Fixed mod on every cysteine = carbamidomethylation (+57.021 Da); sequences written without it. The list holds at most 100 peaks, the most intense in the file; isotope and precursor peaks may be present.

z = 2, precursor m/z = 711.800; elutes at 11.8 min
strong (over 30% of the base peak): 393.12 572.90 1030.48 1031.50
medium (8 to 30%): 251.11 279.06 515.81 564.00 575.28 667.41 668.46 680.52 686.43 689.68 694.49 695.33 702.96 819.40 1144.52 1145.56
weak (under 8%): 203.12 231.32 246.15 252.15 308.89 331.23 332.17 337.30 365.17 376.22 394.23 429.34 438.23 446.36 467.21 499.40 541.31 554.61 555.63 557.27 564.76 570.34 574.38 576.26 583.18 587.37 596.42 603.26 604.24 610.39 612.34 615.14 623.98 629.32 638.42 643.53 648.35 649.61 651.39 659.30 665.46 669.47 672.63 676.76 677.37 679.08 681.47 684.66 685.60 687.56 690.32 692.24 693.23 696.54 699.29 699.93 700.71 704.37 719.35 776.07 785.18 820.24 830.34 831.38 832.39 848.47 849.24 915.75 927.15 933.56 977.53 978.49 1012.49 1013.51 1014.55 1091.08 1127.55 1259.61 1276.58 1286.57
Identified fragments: 251.11 = a2; 279.06 = b2; 332.17 = y3; 365.17 = a3; 393.12 = b3; 394.23 = b3 iso1; 446.36 = y4; 467.21 = y8++; 515.81 = y9++; 557.27 = y5-H2O; 564.00 = y10-H2O++; 572.90 = y10++; 575.28 = y5; 604.24 = b5; 686.43 = y6-H2O; 687.56 = y6-H2O iso1; 702.96 = p-H2O++; 704.37 = y6; 719.35 = b6; 819.40 = y7; 820.24 = y7 iso1; 831.38 = b7-NH3; 832.39 = b7-NH3 iso1; 848.47 = b7; 933.56 = y8; 977.53 = b8; 1012.49 = y9-H2O; 1013.51 = y9-NH3; 1014.55 = y9-NH3 iso1; 1030.48 = y9; 1031.50 = y9 iso1; 1127.55 = y10-NH3; 1144.52 = y10; 1145.56 = y10 iso1
Proposed sequence: FMNPNDEENNAK (high, 99%)
Modifications: none | Molecular formula: C58H87N17O23S | Matched intensity: 66% | Bond coverage: 8 of 11 | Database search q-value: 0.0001 | Protein match: RNA editing associated helicase 2 (REH2, Q581T1) | Protein positions: 2089-2100 | Neutral mass: 1421.585 Da | Order not fixed by the main ion series: F1-M2, N10-K12

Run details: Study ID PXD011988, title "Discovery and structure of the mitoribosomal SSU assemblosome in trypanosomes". Species of origin: Trypanosoma brucei brucei TREU927. Sample details: strain: TREU927; material: affinity-purified mitoribosomal small subunit assembly intermediate. The digestion used trypsin. Instrument for these spectra: LTQ Orbitrap Elite. Fragment tolerance: 0.5 m/z.